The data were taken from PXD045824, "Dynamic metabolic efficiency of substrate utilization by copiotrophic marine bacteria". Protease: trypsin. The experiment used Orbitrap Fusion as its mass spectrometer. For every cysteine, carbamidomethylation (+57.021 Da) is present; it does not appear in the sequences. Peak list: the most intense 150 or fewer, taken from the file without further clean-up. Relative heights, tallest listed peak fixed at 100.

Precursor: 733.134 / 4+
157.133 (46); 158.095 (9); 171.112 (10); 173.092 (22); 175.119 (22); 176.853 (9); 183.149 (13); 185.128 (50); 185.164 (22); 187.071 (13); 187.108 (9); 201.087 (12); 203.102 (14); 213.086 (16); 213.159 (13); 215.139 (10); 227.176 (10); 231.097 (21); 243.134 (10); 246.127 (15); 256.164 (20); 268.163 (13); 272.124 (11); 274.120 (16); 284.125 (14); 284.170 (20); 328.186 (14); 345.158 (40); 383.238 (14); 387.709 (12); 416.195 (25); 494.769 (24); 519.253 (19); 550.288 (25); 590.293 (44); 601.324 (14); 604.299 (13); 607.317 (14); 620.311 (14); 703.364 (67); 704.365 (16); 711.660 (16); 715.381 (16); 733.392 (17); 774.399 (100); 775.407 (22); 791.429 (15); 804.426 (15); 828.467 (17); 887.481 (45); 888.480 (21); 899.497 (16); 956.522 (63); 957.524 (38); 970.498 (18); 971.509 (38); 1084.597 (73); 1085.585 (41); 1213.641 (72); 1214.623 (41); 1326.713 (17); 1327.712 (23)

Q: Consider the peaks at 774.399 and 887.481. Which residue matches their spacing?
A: The interval measures 113.082 and matches leucine or isoleucine (L/I), residue mass 113.084.

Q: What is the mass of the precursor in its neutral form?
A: The calculation (m/z − 1.00728) × 4 returns 2928.507 Da.

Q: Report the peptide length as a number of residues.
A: 29 residues long.

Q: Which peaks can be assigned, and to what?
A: y2 = 284.170, y3 = 383.238, y6 = 715.381, y7 = 828.467, y8 = 899.497, y9 = 956.522, y11 = 1084.597, y12 = 1213.641, y12^2 = 607.317, y13 = 1326.713, y16^2 = 791.429, y19^2 = 971.509, b6 = 604.299, b7 = 703.364, b8 = 774.399, b8^2 = 387.709, b9 = 887.481, b10^2 = 494.769, b11-H2O^2 = 550.288, int. AL-CO = 157.133, int. VA = 171.112, int. EA-CO = 173.092, int. AL = 185.128, int. GE = 187.071, int. SV = 187.108, int. EA = 201.087, int. TT = 203.102, int. ET-H2O = 213.086, int. LT = 215.139, int. ET = 231.097, int. IE = 243.134, int. CL-CO = 246.127, int. LAA = 256.164, int. CL = 274.120, int. ACL = 345.158, int. ACLA = 416.195, b7 isotope = 704.365, b8 isotope = 775.407, b9 isotope = 888.480, y9 isotope = 957.524, y13 isotope = 1327.712

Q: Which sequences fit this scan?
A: KGETTSVALTEACLAAIEGAGALNAFVHK
Certainty: high
Could also be: none in contention

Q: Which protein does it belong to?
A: Glutamyl-tRNA(Gln) amidotransferase subunit A (gatA, Q5LP80, Ruegeria pomeroyi), residues 18 to 46.

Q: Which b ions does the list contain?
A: b6, b7, b8, b9 and b10.

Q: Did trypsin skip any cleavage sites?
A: Cleavage was missed after K1, for a total of 1.